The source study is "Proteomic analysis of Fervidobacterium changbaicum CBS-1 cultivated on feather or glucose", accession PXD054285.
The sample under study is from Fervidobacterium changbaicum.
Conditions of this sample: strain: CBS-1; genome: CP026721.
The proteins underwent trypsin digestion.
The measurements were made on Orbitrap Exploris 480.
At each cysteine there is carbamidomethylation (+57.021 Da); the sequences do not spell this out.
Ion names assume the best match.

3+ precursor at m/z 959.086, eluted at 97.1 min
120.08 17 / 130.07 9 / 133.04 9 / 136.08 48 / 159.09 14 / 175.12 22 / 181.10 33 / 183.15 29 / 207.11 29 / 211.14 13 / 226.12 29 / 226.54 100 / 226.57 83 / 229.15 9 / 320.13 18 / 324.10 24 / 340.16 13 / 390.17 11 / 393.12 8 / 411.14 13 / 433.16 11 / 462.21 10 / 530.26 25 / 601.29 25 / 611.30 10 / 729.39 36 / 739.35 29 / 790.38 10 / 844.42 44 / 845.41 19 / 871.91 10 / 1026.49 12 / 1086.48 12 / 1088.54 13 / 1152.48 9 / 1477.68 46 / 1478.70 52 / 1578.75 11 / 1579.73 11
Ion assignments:
immonium F: 120.08
immonium C(cam): 133.04
immonium Y: 136.08
immonium W: 159.09
y1: 175.12
b2: 324.10
internal PYE: 390.17
b3-H2O: 393.12
b3: 411.14
internal FGWA: 462.21
y4: 530.26
y5: 601.29
y6: 729.39
y12 2+: 739.35
y7: 844.42
y9: 1088.54
y12: 1477.68
y13: 1578.75
Leading candidate: YCSFFGWADYTPYEMIDKAPEER (prob. 90%)
Elemental formula: C132H179N29O40S2; Share of listed intensity explained: 44%; Bonds covered: 10 of 22; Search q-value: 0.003; From protein: Elongation factor Tu (tuf, A0ABX5QRM1); Residues: 35-57; Neutral mass: 2874.236 Da; Order not fixed by the main ion series: Y1-C2, F4-Y10, P12-E14, M15-I16, P20-E22